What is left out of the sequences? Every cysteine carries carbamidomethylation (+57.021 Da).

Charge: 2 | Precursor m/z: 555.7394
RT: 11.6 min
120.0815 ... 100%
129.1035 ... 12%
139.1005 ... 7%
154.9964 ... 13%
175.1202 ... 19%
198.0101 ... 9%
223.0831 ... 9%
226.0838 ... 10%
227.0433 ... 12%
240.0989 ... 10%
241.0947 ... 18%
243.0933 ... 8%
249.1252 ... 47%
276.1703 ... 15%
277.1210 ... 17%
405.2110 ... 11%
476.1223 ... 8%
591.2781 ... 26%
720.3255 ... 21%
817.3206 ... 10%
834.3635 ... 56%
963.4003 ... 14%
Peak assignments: 120.0815: imm. F, 175.1202: y1, 249.1252: a2, 276.1703: y2, 277.1210: b2, 405.2110: y3, 591.2781: y5, 720.3255: y6, 817.3206: b7-H2O, 834.3635: y7, 963.4003: y8
Sequence: FENEADETR
Assignment confidence: near certain, 99%
Lower-ranked matches: nothing close
Modified residues: none | Mass error: +1.5 ppm | Matched intensity: 74% | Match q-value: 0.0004 | Stretches of unproven order: A5-D6

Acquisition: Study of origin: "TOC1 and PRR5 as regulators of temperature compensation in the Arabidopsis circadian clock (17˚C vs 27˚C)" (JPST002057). The sample was sourced from Arabidopsis thaliana. The protein sample was treated with trypsin for digestion. Fragment spectra were generated by HCD and measured on Orbitrap Exploris 480.